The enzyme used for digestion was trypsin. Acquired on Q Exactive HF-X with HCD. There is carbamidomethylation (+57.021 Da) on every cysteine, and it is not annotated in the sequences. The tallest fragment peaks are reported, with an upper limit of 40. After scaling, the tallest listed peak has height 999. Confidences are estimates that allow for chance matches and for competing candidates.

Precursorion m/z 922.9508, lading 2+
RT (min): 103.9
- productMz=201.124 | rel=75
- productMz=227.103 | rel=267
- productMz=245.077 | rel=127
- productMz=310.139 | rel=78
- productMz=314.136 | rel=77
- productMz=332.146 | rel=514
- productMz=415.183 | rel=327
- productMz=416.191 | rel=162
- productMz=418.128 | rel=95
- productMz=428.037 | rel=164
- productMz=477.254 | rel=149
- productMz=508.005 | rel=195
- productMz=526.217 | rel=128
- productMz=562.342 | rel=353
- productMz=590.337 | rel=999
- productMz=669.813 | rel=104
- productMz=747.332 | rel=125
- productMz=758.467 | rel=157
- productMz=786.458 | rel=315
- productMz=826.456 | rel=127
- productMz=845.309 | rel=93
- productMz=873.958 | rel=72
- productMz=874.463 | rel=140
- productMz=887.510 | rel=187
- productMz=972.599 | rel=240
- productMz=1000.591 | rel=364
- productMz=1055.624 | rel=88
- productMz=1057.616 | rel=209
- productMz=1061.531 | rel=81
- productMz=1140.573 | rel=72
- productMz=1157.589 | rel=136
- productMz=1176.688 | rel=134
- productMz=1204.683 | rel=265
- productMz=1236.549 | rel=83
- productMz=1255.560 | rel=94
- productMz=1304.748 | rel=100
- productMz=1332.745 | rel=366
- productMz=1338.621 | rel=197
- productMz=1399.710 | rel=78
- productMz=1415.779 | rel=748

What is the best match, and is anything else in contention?
R[Label:13C(6)]NEALPVTLGFQT[Phospho]PES - 99%

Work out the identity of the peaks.
m/z 201.124: VT internal
m/z 227.103: PE internal
m/z 314.136: y3-H2O
m/z 332.146: y3
m/z 415.183: y4-H3PO4
m/z 477.254: b4
m/z 562.342: a5
m/z 590.337: b5
m/z 747.332: y7-H3PO4
m/z 758.467: a7
m/z 786.458: b7
m/z 845.309: y7
m/z 873.958: precursor-H3PO4^2
m/z 874.463: precursor-H3PO4^2 M+1
m/z 887.510: b8
m/z 972.599: a9
m/z 1000.591: b9
m/z 1057.616: b10
m/z 1157.589: y11-H3PO4
m/z 1176.688: a11
m/z 1204.683: b11
m/z 1255.560: y11
m/z 1304.748: a12
m/z 1332.745: b12
m/z 1415.779: b13-H3PO4

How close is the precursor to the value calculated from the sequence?
Against the calculated m/z of 922.9479, the error is +3.1 ppm.

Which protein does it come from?
Cytoskeleton-associated protein 2-like (CKAP2L, Q8IYA6), residues 730 to 745.